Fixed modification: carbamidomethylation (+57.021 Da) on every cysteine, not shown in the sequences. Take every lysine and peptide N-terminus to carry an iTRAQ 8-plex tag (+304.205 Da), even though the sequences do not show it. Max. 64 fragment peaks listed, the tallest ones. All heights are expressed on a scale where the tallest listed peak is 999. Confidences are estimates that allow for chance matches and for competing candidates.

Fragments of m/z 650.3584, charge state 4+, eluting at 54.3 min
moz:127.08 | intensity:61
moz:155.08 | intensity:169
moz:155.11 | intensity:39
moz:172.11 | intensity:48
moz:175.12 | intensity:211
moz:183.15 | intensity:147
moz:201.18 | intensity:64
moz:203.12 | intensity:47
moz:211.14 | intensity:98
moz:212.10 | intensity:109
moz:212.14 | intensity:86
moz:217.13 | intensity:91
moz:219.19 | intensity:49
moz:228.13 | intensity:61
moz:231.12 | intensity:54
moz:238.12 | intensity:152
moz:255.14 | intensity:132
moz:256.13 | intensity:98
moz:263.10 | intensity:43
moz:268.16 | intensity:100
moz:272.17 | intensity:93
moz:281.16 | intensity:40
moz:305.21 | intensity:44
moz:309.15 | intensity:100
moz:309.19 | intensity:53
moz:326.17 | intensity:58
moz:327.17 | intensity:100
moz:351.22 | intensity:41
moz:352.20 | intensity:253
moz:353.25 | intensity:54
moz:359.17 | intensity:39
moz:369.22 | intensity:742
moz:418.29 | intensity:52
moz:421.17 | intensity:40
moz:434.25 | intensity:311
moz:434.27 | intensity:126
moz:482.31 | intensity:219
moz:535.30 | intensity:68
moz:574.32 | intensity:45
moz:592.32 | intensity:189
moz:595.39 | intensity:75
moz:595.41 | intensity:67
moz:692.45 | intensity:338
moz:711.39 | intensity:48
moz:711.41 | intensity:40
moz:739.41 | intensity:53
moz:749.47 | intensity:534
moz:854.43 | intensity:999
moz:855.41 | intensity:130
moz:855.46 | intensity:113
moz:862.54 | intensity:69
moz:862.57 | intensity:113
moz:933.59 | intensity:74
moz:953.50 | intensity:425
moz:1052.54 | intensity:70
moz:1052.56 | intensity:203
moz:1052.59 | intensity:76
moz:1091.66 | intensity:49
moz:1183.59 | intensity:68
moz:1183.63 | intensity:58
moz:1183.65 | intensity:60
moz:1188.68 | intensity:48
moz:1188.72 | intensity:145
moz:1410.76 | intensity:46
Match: ETGFDVVMINPGTALGPLIPPR
Confidence: near certain, 99%
Error: -5.7 ppm; Explained intensity: 69%; Cleavages seen: 18 of 21; Order not shown by the fragments: F4-D5, I9-N10, G12-T13
Annotation:
| m/z | ion |
|---|---|
| 175.12 | y1+ |
| 228.13 | int. IN |
| 231.12 | int. VM |
| 238.12 | int. PGT-H2O |
| 255.14 | y2-NH3+ |
| 256.13 | int. PGT |
| 272.17 | y2+ |
| 327.17 | int. PGTA |
| 352.20 | y3-NH3+ |
| 359.17 | int. MIN |
| 369.22 | y3+ |
| 421.17 | int. TGFD |
| 434.25 | b1+ |
| 482.31 | y4+ |
| 535.30 | b2+ |
| 574.32 | b3-H2O+ |
| 592.32 | b3+ |
| 595.39 | y5+ |
| 692.45 | y6+ |
| 749.47 | y7+ |
| 854.43 | b5+ |
| 862.54 | y8+ |
| 933.59 | y9+ |
| 953.50 | b6+ |
| 1052.56 | b7+ |
| 1091.66 | y11+ |
| 1183.59 | b8+ |
| 1188.72 | y12+ |

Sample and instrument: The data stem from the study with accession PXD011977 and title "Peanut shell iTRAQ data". Biological source: Arachis hypogaea. Recorded for this sample: run type: fraction series; material: shell; extract: high-pH reversed-phase peptide fraction; itraq channels: mixed treatment conditions. Digest: trypsin. Instrument = TripleTOF 5600.